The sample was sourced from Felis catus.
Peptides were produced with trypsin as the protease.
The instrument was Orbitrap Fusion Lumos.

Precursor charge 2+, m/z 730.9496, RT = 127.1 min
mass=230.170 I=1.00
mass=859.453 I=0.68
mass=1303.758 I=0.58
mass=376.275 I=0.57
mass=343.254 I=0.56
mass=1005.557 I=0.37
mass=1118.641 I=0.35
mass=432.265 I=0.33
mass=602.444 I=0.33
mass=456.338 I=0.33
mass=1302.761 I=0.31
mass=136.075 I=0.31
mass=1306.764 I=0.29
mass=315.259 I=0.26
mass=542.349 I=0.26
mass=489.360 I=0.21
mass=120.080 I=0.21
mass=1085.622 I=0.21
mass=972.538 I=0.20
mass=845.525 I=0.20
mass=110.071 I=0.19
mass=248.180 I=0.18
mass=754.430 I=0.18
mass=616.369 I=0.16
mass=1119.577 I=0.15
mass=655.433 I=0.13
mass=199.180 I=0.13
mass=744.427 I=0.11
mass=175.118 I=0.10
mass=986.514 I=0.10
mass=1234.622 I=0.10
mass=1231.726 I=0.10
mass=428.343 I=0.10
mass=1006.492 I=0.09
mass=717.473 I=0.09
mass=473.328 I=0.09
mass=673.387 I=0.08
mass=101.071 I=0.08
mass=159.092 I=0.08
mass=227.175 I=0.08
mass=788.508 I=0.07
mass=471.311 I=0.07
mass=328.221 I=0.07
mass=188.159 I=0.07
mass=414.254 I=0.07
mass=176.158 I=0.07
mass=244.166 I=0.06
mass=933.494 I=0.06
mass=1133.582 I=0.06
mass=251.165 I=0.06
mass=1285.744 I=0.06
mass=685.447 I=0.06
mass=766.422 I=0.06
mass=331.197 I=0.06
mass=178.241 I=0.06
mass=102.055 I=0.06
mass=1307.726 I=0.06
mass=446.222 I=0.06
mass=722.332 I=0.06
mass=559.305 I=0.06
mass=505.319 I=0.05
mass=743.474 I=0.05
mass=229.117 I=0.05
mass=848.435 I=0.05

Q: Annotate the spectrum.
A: {"intact tag": 230.170, "b6": 859.453, "y1": 376.275, "b1": 343.254, "y7": 1005.557, "y8": 1118.641, "y3": 602.444, "b2": 456.338, "a1": 315.259, "y2": 489.360, "b8": 1085.622, "b7": 972.538, "y6": 845.525, "b3": 616.369, "internal IL-CO": 199.180, "b5": 744.427, "a2": 428.343, "y4": 717.473, "b4": 673.387, "internal IL": 227.175, "y5": 788.508, "internal DI": 229.117}

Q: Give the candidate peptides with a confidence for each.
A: (tmt)-LLC(cam)GADILK(tmt)
How sure: very strong, 99%

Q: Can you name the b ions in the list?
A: b1, b2, b3, b4, b5, b6, b7 and b8.

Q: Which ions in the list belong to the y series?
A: y1, y2, y3, y4, y5, y6, y7 and y8.